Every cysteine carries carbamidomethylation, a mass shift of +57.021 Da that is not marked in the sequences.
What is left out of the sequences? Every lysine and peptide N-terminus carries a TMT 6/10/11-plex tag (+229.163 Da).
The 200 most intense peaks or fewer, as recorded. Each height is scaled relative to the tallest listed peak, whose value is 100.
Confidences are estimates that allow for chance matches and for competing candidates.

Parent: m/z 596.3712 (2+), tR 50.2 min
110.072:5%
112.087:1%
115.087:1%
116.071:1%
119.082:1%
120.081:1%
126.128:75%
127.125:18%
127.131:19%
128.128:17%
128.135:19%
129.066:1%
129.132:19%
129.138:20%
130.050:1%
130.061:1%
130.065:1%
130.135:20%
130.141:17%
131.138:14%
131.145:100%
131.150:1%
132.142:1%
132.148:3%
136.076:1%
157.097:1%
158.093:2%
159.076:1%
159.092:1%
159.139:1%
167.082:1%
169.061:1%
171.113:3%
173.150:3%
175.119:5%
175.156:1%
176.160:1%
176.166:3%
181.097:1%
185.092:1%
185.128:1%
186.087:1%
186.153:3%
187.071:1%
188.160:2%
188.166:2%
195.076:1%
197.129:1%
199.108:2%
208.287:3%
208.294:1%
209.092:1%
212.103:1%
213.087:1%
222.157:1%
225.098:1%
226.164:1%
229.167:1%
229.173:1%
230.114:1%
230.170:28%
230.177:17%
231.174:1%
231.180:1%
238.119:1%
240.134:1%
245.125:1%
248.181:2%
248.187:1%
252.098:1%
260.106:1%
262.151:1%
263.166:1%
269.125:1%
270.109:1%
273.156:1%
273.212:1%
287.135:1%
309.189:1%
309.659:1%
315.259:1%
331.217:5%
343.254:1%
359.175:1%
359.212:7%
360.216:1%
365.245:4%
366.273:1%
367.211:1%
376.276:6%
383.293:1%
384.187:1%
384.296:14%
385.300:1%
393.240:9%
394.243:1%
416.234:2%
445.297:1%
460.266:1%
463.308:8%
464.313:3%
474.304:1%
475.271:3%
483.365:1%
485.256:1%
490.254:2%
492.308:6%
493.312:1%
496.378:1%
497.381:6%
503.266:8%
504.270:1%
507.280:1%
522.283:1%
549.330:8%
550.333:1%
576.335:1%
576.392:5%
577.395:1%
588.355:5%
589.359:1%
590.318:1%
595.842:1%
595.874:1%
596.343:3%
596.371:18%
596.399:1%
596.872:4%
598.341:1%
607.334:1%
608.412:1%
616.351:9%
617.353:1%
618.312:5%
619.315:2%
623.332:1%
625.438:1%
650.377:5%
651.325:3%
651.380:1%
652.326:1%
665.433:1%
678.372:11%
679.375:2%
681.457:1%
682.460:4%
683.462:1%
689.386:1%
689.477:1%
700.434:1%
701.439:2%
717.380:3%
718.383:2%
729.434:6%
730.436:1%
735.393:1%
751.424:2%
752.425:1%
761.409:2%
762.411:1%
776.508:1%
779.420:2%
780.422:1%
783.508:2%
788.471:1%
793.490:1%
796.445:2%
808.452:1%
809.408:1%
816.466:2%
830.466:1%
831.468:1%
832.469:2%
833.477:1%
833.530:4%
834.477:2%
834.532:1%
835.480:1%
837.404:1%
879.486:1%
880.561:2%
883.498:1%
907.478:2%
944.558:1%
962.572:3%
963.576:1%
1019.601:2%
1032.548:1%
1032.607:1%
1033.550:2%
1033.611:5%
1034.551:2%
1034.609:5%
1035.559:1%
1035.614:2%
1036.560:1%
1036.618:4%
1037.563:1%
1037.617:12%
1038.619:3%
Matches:
1. EGSLLSK, firm, 99%
Modifications: only the fixed ones; Formula: C47[13C]8H96N10[15N]2O16; Error: +0.2 ppm; Explained intensity: 63%; Taxon: Homo sapiens; Precursor neutral mass: 1190.728 Da; Residues whose order the peaks leave open: none
Fragment annotation: y1 376.276; y2 463.308; y3 576.392; y4 689.477; y5 776.508; y6 833.530; b1 359.212; b2 416.234; b3 503.266; b4 616.351; b5 729.434; b6 816.466; y2-H2O 445.297; b3-H2O 485.256; b4-H2O 598.341; a1 331.217; a3 475.271; a4 588.355; a5 701.439; a6 788.471; precursor++ 596.371; intact tag 230.170; reporter ion 126.128; reporter ion 127.125; reporter ion 127.131; reporter ion 128.128; reporter ion 128.135; reporter ion 129.132; reporter ion 129.138; reporter ion 130.135; reporter ion 130.141; reporter ion 131.138; reporter ion 131.145; reporter ion 131.150; reporter ion isotope 132.142; reporter ion isotope 132.148; intact tag isotope 231.174; b1 isotope 360.216; y2 isotope 464.313; b3 isotope 504.270; y3 isotope 577.395; a4 isotope 589.359; precursor++ isotope 596.872; b4 isotope 617.353; b5 isotope 730.436; y6 isotope 834.532
Another precursor seems to contribute: EMQVLVSR, 2+, precursor 595.84. Ions: y1 175.119; y2 262.151; y4 474.304; b2 490.254; b3 618.312; b4 717.380; b5 830.466; y7 832.469

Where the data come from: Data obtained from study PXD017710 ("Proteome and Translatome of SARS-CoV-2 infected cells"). Species: Homo sapiens. Sample details: run type: fraction series; material: cells; fraction: 4. Protein digestion was performed with trypsin. Instrument: Q Exactive HF, HCD.